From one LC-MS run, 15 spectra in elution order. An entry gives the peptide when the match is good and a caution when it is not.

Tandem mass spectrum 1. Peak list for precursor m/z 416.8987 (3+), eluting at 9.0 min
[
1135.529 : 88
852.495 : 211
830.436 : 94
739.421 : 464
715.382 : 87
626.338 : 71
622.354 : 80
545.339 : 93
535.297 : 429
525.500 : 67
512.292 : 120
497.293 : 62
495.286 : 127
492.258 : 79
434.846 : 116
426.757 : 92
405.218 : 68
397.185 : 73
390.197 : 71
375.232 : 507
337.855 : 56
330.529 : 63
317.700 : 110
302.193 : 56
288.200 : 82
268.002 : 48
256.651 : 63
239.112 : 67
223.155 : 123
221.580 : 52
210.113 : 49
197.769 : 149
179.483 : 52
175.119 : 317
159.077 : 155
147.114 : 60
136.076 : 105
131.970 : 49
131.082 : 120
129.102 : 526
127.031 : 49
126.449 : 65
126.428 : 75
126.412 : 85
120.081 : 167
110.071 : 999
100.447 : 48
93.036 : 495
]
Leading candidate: TGTHILNHSLR
Chance of being right: 99%
Formula: C53H89N19O16; Bond coverage: 9 of 10; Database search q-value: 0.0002; Protein: Alanine--tRNA ligase (ALA1, A0A8S8ZG11); Observed mass: 1247.674 Da
Fragment matches:
- imm(H), 110.071
- a2, 131.082
- b2, 159.077
- y1, 175.119
- internal-TH, 239.112
- y4^2+, 256.651
- y2, 288.200
- y8^3+, 330.529
- y3, 375.232
- b4, 397.185
- y7^2+, 426.757
- b5-H2O, 492.258
- y8^2+, 495.286
- y4, 512.292
- y5, 626.338
- y6, 739.421
- y7, 852.495

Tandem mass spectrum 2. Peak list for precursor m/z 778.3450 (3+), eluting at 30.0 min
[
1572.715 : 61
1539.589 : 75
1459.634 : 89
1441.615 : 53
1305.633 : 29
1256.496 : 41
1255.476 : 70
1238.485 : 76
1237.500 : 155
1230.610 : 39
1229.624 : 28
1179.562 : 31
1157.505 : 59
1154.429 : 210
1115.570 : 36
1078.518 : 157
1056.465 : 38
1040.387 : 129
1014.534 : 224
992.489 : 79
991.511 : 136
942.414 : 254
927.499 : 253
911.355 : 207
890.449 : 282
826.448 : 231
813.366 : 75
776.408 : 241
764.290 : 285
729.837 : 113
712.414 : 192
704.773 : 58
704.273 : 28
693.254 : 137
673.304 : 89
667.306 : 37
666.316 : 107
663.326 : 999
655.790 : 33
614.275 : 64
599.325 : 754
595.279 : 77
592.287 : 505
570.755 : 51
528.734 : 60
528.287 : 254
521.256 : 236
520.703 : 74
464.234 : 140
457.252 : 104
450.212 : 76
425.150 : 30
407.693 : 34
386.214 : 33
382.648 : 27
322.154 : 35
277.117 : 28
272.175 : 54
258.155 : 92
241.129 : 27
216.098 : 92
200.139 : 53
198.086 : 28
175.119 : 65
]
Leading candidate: TRS[Phospho]HMAFENTSTNIAAAQM[Oxidation]R
Chance of being right: 65%
Observed mass: 2332.013 Da
Fragment matches:
- y1, 175.119
- internal-NT-H2O, 198.086
- internal-NT, 216.098
- b2-NH3, 241.129
- b2, 258.155
- internal-FE, 277.117
- y2, 322.154
- b6^2+, 382.648
- y3-CH4SO, 386.214
- b3, 425.150
- y3, 450.212
- y4-CH4SO, 457.252
- b4-H3PO4, 464.234
- b8^2+, 520.703
- y4, 521.256
- y5-CH4SO, 528.287
- b9-H3PO4^2+, 528.734
- y5, 592.287
- b5-H3PO4, 595.279
- y6-CH4SO, 599.325
- y6, 663.326
- b6-H3PO4, 666.316
- b12-H3PO4^2+, 673.304
- b5, 693.254
- b6, 764.290
- y7, 776.408
- b7-H3PO4, 813.366
- y8-CH4SO, 826.448
- y8, 890.449
- b7, 911.355
- y9-CH4SO, 927.499
- b17^2+, 942.414
- y9, 991.511
- y10-CH4SO, 1014.534
- b8, 1040.387
- b9-H3PO4, 1056.465
- y10, 1078.518
- y11-CH4SO, 1115.570
- b9, 1154.429
- b10-H3PO4, 1157.505
- y11, 1179.562
- y12-CH4SO, 1229.624
- b10-H2O, 1237.500
- b10-NH3, 1238.485
- b10, 1255.476
- b13-H3PO4, 1459.634
- b13-H2O, 1539.589
- b14-H3PO4, 1572.715

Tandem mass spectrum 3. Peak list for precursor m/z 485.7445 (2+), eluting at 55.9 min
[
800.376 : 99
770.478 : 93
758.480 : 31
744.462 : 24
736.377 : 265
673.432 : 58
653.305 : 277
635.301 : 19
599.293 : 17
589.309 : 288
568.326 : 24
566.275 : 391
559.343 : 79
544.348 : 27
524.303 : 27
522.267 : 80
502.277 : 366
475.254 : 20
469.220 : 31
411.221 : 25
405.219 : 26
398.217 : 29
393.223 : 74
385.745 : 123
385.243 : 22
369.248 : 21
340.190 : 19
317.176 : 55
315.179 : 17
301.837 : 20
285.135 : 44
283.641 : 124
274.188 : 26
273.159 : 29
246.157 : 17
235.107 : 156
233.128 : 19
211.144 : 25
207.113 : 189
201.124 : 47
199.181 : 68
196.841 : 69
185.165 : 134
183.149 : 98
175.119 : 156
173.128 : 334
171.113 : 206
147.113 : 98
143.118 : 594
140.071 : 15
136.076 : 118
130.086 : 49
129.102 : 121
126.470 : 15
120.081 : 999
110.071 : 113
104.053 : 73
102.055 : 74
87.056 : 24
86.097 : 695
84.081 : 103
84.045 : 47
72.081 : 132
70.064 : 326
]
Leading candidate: GLFSPFM[Oxidation]R
Chance of being right: 98%
Formula: C45H67N11O11S; Bond coverage: 5 of 7; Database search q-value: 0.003; Observed mass: 969.474 Da
Fragment matches:
- imm(P), 70.064
- imm(L/I), 86.097
- imm(M), 104.053
- imm(F), 120.081
- a2, 143.118
- b2, 171.113
- y1, 175.119
- internal-FS-CO, 207.113
- internal-FS, 235.107
- y4^2+, 283.641
- y3, 469.220
- y4-CH4SO, 502.277
- y4, 566.275
- y5-CH4SO, 589.309
- y5-H2O, 635.301
- y5, 653.305
- y6-CH4SO, 736.377
- y6, 800.376

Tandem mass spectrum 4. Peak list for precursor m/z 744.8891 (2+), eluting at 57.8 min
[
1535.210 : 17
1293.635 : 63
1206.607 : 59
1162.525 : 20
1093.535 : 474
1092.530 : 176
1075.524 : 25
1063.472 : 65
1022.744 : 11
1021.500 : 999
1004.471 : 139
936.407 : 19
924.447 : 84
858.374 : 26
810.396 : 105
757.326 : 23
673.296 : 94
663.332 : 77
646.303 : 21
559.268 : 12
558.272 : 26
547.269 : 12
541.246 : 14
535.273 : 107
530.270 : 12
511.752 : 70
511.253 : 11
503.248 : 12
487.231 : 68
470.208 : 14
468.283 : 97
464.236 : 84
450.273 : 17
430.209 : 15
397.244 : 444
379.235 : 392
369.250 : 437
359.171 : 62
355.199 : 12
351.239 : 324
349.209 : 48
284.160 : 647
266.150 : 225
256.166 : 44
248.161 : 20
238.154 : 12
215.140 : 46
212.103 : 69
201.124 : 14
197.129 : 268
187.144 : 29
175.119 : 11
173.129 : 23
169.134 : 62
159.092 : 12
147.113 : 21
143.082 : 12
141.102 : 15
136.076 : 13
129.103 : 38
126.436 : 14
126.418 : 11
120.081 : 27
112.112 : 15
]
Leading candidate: [Delta:H(2)C(2)]-LGSIAPNFQADTTK
Chance of being right: 90%
Bond coverage: 12 of 13; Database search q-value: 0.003; Protein: Thioredoxin domain-containing protein (SMACR_07435, A0A8S8ZLW2); Observed mass: 1487.764 Da
Fragment matches:
- a1, 112.112
- imm(F), 120.081
- y1-H2O, 129.103
- y1, 147.113
- a2, 169.134
- internal-SI-CO, 173.129
- b2, 197.129
- internal-SI, 201.124
- internal-PN, 212.103
- y2, 248.161
- a3, 256.166
- b3-H2O, 266.150
- b3, 284.160
- y3, 349.209
- internal-PNF, 359.171
- a4, 369.250
- b4-H2O, 379.235
- b4, 397.244
- internal-APNF, 430.209
- b5-H2O, 450.273
- y4, 464.236
- b5, 468.283
- internal-PNFQ, 487.231
- y9^2+, 511.253
- y5, 535.273
- internal-PNFQA, 558.272
- y6-NH3, 646.303
- y6, 663.332
- internal-PNFQAD, 673.296
- y7, 810.396
- y8, 924.447
- y9-NH3, 1004.471
- y9, 1021.500
- y10, 1092.530

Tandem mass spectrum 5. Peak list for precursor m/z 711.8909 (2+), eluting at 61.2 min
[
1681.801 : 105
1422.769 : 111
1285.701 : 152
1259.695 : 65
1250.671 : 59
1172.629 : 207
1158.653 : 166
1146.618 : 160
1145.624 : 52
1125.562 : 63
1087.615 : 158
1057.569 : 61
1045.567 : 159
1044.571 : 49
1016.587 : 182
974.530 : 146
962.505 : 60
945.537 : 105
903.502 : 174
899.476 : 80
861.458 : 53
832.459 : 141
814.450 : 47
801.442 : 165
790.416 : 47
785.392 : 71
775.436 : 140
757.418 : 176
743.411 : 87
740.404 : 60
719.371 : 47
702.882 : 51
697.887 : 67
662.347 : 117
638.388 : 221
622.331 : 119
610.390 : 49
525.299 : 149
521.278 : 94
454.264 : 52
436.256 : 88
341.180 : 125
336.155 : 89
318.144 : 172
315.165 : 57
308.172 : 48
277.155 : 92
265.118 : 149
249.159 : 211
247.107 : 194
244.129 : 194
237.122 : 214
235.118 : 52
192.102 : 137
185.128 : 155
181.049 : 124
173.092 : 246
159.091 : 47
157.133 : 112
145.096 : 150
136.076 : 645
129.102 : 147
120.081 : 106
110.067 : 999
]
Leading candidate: LALYTAAAGIHPD[Dehydrated]K
Chance of being right: 80%
Observed mass: 1421.767 Da
Fragment matches:
- y1-H2O, 129.102
- imm(Y), 136.076
- a2, 157.133
- b2, 185.128
- y2, 244.129
- internal-GIH, 308.172
- internal-TAAA, 315.165
- internal-YTA-H2O, 318.144
- internal-YTA, 336.155
- y3, 341.180
- parent-H2O^2+, 702.882
- y7, 719.371
- b8-H2O, 757.418
- b8, 775.436
- y8, 790.416
- b9-H2O, 814.450
- b9, 832.459
- y9, 861.458
- b10, 945.537
- y10, 962.505
- y11, 1125.562
- parent, 1422.769

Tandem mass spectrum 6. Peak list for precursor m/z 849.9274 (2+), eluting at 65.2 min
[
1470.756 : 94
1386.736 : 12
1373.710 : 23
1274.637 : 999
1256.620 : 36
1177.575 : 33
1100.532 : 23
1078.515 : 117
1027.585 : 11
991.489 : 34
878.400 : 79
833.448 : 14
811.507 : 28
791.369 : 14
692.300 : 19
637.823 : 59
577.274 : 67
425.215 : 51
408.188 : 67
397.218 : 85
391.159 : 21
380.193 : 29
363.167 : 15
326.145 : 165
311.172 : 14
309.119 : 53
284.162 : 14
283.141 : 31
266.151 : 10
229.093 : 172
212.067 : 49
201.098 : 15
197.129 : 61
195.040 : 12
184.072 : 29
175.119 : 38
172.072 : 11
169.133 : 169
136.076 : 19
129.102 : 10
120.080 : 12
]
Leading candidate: NNPVPVSISVDTWDR
Chance of being right: 75%
Observed mass: 1697.840 Da
Fragment matches:
- internal-PV-CO, 169.133
- y1, 175.119
- internal-PV, 197.129
- a2, 201.098
- b2-NH3, 212.067
- b2, 229.093
- internal-PVS-H2O, 266.151
- internal-PVS, 284.162
- b3-NH3, 309.119
- internal-NPV, 311.172
- b3, 326.145
- a4, 397.218
- b4-NH3, 408.188
- b4, 425.215
- y4, 577.274
- y11^2+, 637.823
- y5, 692.300
- y6, 791.369
- y7, 878.400
- y8, 991.489
- y9, 1078.515
- y10, 1177.575
- y11-H2O, 1256.620
- y11, 1274.637
- y12, 1373.710
- y13, 1470.756

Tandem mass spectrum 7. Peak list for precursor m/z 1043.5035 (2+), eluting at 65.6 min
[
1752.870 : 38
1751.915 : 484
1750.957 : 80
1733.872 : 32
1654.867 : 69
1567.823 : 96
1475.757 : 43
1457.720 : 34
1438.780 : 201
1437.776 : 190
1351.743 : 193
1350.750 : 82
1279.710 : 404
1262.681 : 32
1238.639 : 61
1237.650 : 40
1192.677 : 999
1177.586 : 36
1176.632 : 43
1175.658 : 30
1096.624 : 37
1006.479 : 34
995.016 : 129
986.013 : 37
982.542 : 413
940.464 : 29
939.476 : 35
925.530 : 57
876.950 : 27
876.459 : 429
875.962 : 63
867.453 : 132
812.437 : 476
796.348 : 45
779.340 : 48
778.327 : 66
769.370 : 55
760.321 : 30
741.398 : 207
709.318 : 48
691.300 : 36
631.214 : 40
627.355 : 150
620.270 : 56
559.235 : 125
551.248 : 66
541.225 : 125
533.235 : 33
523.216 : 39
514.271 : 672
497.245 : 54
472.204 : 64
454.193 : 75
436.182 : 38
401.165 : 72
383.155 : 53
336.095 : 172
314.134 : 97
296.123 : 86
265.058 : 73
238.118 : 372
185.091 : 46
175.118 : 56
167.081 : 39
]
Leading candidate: S[Phospho]PAPSESASPIGIANLPNQR
Chance of being right: 98%
Formula: C85H141N26O33P; Bond coverage: 13 of 19; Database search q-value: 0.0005; Protein: Septin-type G domain-containing protein (SMACR_02641, A0A8S9A615); Observed mass: 2084.992 Da
Fragment matches:
- b2-H3PO4, 167.081
- y1, 175.118
- internal-PS, 185.091
- b3-H3PO4, 238.118
- b2, 265.058
- internal-PSE-H2O, 296.123
- internal-PSE, 314.134
- b3, 336.095
- internal-PSES, 401.165
- internal-PSESA, 472.204
- y4-NH3, 497.245
- y4, 514.271
- b6-H3PO4, 551.248
- internal-PSESAS, 559.235
- y5, 627.355
- b6-H2O, 631.214
- b8-H3PO4, 709.318
- y6, 741.398
- b9-H3PO4, 796.348
- y7, 812.437
- y17^2+, 875.962
- y8, 925.530
- y9, 982.542
- b11-H3PO4, 1006.479
- y11-NH3, 1175.658
- y11, 1192.677
- y12-NH3, 1262.681
- y12, 1279.710
- y13, 1350.750
- y14, 1437.776
- y14 M+1, 1438.780
- y17-NH3, 1733.872

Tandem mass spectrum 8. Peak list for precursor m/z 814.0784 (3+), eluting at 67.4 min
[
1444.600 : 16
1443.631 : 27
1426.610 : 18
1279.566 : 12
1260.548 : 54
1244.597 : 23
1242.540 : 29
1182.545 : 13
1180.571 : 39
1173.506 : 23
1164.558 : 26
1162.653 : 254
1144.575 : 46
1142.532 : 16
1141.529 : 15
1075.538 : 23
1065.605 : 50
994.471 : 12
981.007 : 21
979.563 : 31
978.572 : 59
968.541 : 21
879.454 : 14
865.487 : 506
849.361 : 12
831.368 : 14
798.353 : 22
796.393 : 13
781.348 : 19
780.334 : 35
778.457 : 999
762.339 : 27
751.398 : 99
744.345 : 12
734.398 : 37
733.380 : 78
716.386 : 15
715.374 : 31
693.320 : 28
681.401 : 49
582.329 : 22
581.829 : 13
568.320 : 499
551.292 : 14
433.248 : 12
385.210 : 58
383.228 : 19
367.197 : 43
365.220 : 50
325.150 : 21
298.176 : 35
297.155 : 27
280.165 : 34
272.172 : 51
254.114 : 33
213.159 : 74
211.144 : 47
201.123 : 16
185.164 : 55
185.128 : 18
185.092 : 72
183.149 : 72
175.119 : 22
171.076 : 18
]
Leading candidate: LVST[Phospho]PPSSPSGTSPSLSPLPAQPR
Chance of being right: 50%
Lower-ranked matches: LVS[Phospho]TPPSSPSGTSPSLSPLPAQPR (25%); LVSTPPS[Phospho]SPSGTSPSLSPLPAQPR (10%); LVSTPPSS[Phospho]PSGTSPSLSPLPAQPR (5%)
Too few site-determining ions to place the modification firmly.
Protein: Xylulose kinase (SMACR_02164, A0A8S8ZWA5); Observed mass: 2439.213 Da
Fragment matches (best match):
- y1, 175.119
- internal-PL-CO, 183.149
- internal-PS, 185.092
- a2, 185.164
- internal-SL, 201.123
- internal-PL, 211.144
- b2, 213.159
- y2, 272.172
- internal-PSL-H2O, 280.165
- internal-PAQ, 297.155
- internal-PSL, 298.176
- b4-H3PO4, 383.228
- internal-SPSL, 385.210
- y8^2+, 433.248
- y5-NH3, 551.292
- y5, 568.320
- y11^2+, 581.829
- y6, 681.401
- b8-H3PO4, 751.398
- b7, 762.339
- y7, 778.457
- b8-H2O, 831.368
- y8, 865.487
- y9, 978.572
- y10, 1065.605
- y11, 1162.653
- b12-H2O, 1173.506
- b13-H3PO4, 1180.571
- b13-H2O, 1260.548

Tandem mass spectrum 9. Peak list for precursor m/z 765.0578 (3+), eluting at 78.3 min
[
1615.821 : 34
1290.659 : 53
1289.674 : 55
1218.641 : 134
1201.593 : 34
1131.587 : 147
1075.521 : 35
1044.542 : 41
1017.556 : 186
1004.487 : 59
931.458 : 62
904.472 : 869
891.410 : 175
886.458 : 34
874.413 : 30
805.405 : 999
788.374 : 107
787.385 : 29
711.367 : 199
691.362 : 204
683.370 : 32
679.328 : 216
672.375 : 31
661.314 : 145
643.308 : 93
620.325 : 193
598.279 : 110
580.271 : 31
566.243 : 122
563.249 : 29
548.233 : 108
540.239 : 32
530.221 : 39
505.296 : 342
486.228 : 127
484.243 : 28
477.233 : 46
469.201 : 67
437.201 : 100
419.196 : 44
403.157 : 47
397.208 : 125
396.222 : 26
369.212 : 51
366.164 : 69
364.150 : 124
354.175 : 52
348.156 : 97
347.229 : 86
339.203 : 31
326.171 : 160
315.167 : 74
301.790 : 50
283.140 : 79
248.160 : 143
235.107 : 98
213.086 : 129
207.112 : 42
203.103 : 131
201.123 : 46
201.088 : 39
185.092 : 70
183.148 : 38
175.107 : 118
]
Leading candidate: TTYAELPDLASNLVNADGTVTK
Chance of being right: 99%
Formula: C99H161N25O37; Bond coverage: 17 of 21; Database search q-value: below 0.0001; Protein: Glycogen debranching enzyme (SMACR_01428, A0A8S8ZXT7); Observed mass: 2292.152 Da
Fragment matches:
- a2, 175.107
- b2-H2O, 185.092
- internal-AE, 201.088
- internal-TV, 201.123
- b2, 203.103
- internal-YA-CO, 207.112
- internal-PD, 213.086
- internal-YA, 235.107
- y2, 248.160
- internal-SNL, 315.167
- internal-LPD, 326.171
- y3, 347.229
- b3-H2O, 348.156
- internal-YAE, 364.150
- b3, 366.164
- internal-PDLA, 397.208
- b4-H2O, 419.196
- b4, 437.201
- internal-YAEL, 477.233
- internal-PDLAS, 484.243
- y5, 505.296
- b5-H2O, 548.233
- b5, 566.243
- internal-PDLASN, 598.279
- y6, 620.325
- b6-H2O, 661.314
- b6, 679.328
- y7, 691.362
- y8-H2O, 787.385
- y8-NH3, 788.374
- y8, 805.405
- y9-H2O, 886.458
- b8, 891.410
- y9, 904.472
- b9, 1004.487
- y10, 1017.556
- b10, 1075.521
- y11, 1131.587
- y12-NH3, 1201.593
- y12, 1218.641
- y13, 1289.674

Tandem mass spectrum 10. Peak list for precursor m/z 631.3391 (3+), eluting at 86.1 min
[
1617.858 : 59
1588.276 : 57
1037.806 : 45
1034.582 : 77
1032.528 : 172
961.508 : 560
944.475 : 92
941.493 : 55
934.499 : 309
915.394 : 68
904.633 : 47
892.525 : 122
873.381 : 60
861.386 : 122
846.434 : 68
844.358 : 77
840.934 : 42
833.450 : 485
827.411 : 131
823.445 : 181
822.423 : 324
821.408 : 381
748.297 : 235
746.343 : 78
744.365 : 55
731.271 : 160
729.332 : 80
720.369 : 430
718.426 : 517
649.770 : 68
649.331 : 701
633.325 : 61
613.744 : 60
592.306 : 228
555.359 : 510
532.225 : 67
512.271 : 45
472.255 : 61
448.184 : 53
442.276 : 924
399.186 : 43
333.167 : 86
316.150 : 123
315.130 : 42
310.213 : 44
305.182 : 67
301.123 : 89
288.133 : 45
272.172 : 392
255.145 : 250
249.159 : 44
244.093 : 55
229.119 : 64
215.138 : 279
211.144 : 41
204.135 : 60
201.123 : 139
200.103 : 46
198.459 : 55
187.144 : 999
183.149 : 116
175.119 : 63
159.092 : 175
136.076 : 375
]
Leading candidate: TITDVTDVILTAGPW[Trp->Kynurenin]TGK
Chance of being right: 85%
Formula: C84H138N20O29; Bond coverage: 9 of 17; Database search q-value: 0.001; Protein: FAD dependent oxidoreductase domain-containing protein (SMACR_06593, A0A8S8ZTL9); Observed mass: 1890.995 Da
Fragment matches:
- imm(W), 159.092
- a2, 187.144
- y2, 204.135
- b2, 215.138
- y3, 305.182
- internal-TDV, 316.150
- b5-H2O, 512.271
- y5, 592.306
- y6, 649.331
- y7, 720.369
- b7, 746.343
- y8, 821.408
- b8-H2O, 827.411
- y9, 934.499

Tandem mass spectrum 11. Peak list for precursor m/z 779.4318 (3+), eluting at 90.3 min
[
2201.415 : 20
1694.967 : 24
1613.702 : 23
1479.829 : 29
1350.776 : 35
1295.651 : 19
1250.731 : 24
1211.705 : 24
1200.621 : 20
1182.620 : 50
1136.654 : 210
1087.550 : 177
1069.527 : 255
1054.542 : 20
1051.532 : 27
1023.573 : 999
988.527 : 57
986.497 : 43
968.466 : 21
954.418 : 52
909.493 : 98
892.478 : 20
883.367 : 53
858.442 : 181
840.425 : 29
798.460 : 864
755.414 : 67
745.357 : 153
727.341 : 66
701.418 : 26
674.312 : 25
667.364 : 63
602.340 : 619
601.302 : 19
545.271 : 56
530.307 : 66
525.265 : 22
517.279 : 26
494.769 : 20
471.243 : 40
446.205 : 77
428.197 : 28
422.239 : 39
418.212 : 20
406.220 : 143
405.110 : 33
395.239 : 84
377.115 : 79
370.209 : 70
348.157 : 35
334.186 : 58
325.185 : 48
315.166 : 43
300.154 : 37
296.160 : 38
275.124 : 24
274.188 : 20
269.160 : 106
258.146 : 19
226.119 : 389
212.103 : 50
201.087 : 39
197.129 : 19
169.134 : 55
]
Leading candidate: SGLGMVEAIQTILPQPVPVHHL
Chance of being right: 99%
Formula: C106H174N28O29S; Bond coverage: 16 of 21; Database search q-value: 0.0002; Protein: uracil phosphoribosyltransferase (SMACR_00078, A0A8S8ZHV5); Observed mass: 2335.274 Da
Fragment matches:
- internal-PV-CO, 169.134
- internal-PV, 197.129
- internal-EA, 201.087
- internal-PQ, 226.119
- b3, 258.146
- y2, 269.160
- internal-HH, 275.124
- internal-VEA, 300.154
- b4, 315.166
- internal-QPV, 325.185
- internal-PVH, 334.186
- y3, 406.220
- a5, 418.212
- internal-PQPV, 422.239
- b5-H2O, 428.197
- b5, 446.205
- internal-PVHH, 471.243
- a6, 517.279
- internal-PVPVH, 530.307
- b6, 545.271
- y5, 602.340
- internal-PVPVHH, 667.364
- b7, 674.312
- y6, 701.418
- b8-H2O, 727.341
- b8, 745.357
- y7, 798.460
- b9-H2O, 840.425
- b9, 858.442
- y8-NH3, 909.493
- b10, 986.497
- y9, 1023.573
- b11-H2O, 1069.527
- b11, 1087.550
- y10, 1136.654
- b12-H2O, 1182.620
- b12, 1200.621
- y12, 1350.776

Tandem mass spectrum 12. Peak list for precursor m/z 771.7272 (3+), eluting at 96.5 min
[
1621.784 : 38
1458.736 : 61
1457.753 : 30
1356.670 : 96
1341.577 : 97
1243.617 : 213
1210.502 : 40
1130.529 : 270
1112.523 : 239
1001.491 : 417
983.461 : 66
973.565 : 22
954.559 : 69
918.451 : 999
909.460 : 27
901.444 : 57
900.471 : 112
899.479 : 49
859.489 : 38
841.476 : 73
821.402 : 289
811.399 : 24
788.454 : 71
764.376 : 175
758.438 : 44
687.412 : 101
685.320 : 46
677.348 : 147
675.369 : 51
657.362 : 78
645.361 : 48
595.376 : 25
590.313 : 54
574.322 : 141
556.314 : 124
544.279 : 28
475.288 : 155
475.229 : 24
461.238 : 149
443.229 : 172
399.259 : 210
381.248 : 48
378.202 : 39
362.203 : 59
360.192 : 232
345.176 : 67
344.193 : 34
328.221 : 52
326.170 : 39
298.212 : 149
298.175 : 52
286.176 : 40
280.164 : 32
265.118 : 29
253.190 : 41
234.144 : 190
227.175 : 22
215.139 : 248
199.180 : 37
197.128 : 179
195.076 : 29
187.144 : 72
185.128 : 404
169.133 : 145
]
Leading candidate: ALITPVYTLLET[Phospho]PGSSDLQSK
Chance of being right: 98%
Formula: C100H166N23O37P; Bond coverage: 14 of 20; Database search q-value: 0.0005; Protein: RAVE complex protein Rav1 C-terminal domain-containing protein (SMACR_02385, A0A8S8ZR01); Observed mass: 2312.160 Da
Fragment matches:
- internal-PV-CO, 169.133
- b2, 185.128
- internal-IT-CO, 187.144
- internal-PV, 197.128
- internal-LI-CO, 199.180
- internal-IT, 215.139
- internal-LI, 227.175
- y2, 234.144
- internal-YT, 265.118
- internal-TPV-H2O, 280.164
- internal-TPV, 298.175
- b3, 298.212
- internal-LIT, 328.221
- y3-H2O, 344.193
- y3-NH3, 345.176
- internal-PVY, 360.192
- y3, 362.203
- internal-YTL, 378.202
- b4-H2O, 381.248
- b4, 399.259
- internal-TPVY, 461.238
- y4, 475.288
- internal-PVYTL, 574.322
- y5, 590.313
- b6, 595.376
- y6, 677.348
- b7, 758.438
- y7, 764.376
- y8, 821.402
- b8-H2O, 841.476
- b8, 859.489
- y9, 918.451
- b9-H2O, 954.559
- y10-H3PO4, 1001.491
- y11-H3PO4, 1130.529
- y11-H2O, 1210.502
- y12-H3PO4, 1243.617
- y14-H3PO4, 1457.753

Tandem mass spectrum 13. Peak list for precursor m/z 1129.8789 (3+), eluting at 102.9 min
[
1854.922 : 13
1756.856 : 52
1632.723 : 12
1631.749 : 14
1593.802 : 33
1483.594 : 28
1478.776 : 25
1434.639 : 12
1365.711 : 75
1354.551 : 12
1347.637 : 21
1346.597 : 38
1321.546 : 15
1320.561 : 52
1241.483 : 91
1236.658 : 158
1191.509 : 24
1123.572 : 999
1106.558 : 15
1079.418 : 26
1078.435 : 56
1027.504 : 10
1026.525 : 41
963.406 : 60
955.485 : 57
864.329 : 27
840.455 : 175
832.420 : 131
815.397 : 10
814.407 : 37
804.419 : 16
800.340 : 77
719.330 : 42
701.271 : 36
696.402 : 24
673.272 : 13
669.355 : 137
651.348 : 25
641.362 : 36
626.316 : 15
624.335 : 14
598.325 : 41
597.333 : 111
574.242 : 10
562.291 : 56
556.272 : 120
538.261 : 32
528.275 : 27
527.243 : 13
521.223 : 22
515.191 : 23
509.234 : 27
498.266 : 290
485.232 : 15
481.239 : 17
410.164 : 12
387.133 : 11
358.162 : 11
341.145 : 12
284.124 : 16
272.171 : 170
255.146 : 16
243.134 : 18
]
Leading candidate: unidentified
Observed mass: 3386.615 Da

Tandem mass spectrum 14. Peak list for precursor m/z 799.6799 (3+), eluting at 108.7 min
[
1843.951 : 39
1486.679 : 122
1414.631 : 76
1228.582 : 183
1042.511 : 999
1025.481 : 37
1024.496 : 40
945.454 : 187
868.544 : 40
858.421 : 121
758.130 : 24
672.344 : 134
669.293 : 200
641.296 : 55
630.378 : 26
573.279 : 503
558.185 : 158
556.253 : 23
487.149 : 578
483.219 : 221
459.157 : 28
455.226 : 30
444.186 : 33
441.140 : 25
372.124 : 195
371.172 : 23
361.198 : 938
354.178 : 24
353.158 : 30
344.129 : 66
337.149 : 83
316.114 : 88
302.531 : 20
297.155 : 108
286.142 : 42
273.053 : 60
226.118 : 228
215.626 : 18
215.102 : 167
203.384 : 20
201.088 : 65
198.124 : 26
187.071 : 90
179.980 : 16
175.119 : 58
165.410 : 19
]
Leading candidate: C[Pyro-carbamidomethyl]EVDAEPQAGEWPSWVPDWR
Chance of being right: 75%
Observed mass: 2396.018 Da
Fragment matches:
- y1, 175.119
- internal-DA, 187.071
- internal-PQ-CO, 198.124
- internal-AE, 201.088
- internal-VD, 215.102
- internal-PQ, 226.118
- b2, 273.053
- internal-VDA, 286.142
- internal-PQA, 297.155
- internal-DAE, 316.114
- a3, 344.129
- internal-WPS-H2O, 353.158
- internal-PQAG, 354.178
- y2, 361.198
- internal-WPS, 371.172
- b3, 372.124
- internal-AGEW, 444.186
- a4, 459.157
- internal-PQAGE, 483.219
- b4, 487.149
- y4-NH3, 556.253
- b5, 558.185
- y4, 573.279
- internal-PQAGEW, 669.293
- y5, 672.344
- y6, 858.421
- y7, 945.454
- y8-H2O, 1024.496
- y8-NH3, 1025.481
- y8, 1042.511
- y9, 1228.582

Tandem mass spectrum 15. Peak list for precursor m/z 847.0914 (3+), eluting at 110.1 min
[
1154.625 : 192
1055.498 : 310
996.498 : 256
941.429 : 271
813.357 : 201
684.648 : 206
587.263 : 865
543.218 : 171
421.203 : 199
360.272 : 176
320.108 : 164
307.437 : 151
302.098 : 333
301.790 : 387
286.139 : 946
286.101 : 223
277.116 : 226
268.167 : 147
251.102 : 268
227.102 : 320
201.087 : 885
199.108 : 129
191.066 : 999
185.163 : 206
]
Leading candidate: GLDYYTGLIFEVINKPEPVAEGD
Chance of being right: 90%
Formula: C117H175N25O38; Bond coverage: 7 of 22; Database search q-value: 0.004; Protein: Histidine--tRNA ligase, mitochondrial (SMACR_05873, A0A8S8ZJA7); Observed mass: 2538.252 Da
Fragment matches:
- y2, 191.066
- internal-PE-CO, 199.108
- internal-AE, 201.087
- internal-PE, 227.102
- internal-PVA, 268.167
- internal-FE, 277.116
- b3, 286.139
- y3-H2O, 302.098
- y3, 320.108
- y6, 587.263
- y8, 813.357
- b9, 996.498
- y10, 1055.498

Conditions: Species sampled: Sordaria macrospora. Sample conditions: strain: R19027 (wild type); genotype: wild type; genome: PRJNA391581; material: mycelium; time: 7 days; medium: BMM liquid medium; method: trypsin digestion, pH 8. The protease here was trypsin.